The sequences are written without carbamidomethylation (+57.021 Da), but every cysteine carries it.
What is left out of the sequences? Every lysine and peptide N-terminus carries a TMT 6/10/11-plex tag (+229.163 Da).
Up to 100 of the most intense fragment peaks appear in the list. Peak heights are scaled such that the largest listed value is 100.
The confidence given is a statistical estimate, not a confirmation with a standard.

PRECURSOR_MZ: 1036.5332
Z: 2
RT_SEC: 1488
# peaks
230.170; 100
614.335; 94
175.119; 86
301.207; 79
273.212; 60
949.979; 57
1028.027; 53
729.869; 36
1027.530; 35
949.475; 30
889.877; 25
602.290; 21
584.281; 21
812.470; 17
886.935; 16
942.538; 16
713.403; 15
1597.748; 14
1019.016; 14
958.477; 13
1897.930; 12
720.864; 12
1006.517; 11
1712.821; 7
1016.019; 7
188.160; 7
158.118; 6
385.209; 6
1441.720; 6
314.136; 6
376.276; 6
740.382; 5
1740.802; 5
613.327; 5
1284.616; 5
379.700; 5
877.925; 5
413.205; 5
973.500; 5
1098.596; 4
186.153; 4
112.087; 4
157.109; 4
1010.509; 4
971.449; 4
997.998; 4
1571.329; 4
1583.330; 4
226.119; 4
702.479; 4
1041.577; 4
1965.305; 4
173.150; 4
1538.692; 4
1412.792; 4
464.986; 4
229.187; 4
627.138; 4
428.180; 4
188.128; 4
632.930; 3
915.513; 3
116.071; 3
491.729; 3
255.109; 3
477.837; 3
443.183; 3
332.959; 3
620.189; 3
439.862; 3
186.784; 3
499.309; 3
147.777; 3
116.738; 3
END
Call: APTDVVTQGSERPQSDR
Assignment confidence: near certain, 99%
Mods: only the fixed ones
Formula: C82[13C]4H143N26[15N]O32
Share of listed intensity explained: 74%
Measured neutral mass: 2071.052 Da
Peak labels: {"112.087": "imm R-NH3", "157.109": "y1-H2O+", "175.119": "y1+", "226.119": "internal-PQ", "230.170": "intact tag", "273.212": "a1+", "301.207": "b1+", "314.136": "internal-PTD", "413.205": "internal-PTDV", "428.180": "internal-PQSD", "499.309": "b3+", "584.281": "y5-H2O+", "602.290": "y5+", "614.335": "b4+", "713.403": "b5+", "720.864": "y13-H2O++", "729.869": "y13++", "740.382": "y6-H2O+", "812.470": "b6+", "877.925": "y16-NH3++", "949.475": "b16++", "949.979": "b16++ iso1", "1027.530": "parent-H2O++", "1028.027": "parent-NH3++", "1041.577": "b8+", "1098.596": "b9+", "1897.930": "b16+"}

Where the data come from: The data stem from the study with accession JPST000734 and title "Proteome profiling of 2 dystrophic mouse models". The specimen is from Mus musculus. Experimental condition: strain: C57BL/6 background; material: tibialis anterior muscle; health: mixed: healthy and Duchenne muscular dystrophy models; multiplexed genotypes: wild type, mdx, mdx52 (3 mice each); fraction: IEF fraction 45. Digestion of the proteins employed trypsin. Acquisition details: instrument Q Exactive, fragmentation HCD.